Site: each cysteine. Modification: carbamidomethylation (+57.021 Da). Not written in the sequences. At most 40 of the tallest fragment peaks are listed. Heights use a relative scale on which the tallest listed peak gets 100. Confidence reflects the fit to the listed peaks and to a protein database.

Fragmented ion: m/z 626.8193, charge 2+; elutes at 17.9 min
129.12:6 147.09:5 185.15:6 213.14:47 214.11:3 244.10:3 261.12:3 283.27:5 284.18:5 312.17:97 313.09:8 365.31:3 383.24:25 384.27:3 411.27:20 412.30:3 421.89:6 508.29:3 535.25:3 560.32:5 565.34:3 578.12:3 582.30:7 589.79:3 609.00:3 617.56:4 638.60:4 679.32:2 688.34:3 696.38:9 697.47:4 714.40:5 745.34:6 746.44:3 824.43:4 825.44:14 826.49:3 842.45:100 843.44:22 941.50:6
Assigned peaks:
842.45,y9
312.17,b3
213.14,b2
383.24,a4
843.44,y9 isotope
411.27,b4
825.44,y9-NH3
941.50,y10
185.15,a2
745.34,y8
129.12,y1-H2O
421.89,y9 2+
560.32,y6
147.09,y1
824.43,y9-H2O
826.49,y9-NH3 isotope
412.30,b4 isotope
261.12,y2
565.34,b6
688.34,y7
244.10,y2-NH3
746.44,y8 isotope
508.29,b5
Top candidate: PDVVPGKGGGQNQ
Confidence in the match: secure, 99%
Explained intensity: 84% | Bond coverage: 8 of 12 | Observed mass: 1251.624 Da | Specificity: one end was not made by the enzyme

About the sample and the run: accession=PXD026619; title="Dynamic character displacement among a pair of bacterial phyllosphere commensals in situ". Organisms in this study: Rhizobium sp. Leaf68 and Sphingomonas sp. Leaf257. Protease for the digest: trypsin. Acquisition details: instrument Orbitrap Fusion, fragmentation HCD. Fragments were measured at unit resolution, so match them within 0.5 m/z.